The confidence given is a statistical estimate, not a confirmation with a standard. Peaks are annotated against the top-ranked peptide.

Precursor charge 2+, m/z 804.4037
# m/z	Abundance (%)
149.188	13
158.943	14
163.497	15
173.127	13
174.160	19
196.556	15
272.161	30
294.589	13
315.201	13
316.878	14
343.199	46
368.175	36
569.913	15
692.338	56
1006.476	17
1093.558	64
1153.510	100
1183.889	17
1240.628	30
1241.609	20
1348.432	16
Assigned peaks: 368.175 (b3) | 1093.558 (y10) | 1240.628 (y11)
Best hit: VMHFAVIESSNFAR - possible, 60%; alternatively something else - possible, 40%
Observed mass: 1606.793 Da

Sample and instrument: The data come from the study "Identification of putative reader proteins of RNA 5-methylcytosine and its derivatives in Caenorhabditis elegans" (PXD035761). The sample derives from Caenorhabditis elegans. Recorded for this sample: material: whole worm lysate, RNA bait pulldown; time: gravid adult; medium: NGM plates with E. coli HB101. Enzyme used for proteolysis: trypsin. Acquisition instrument: Q Exactive. Fragment peaks have been charge-reduced to 1+ wherever their charge could be determined.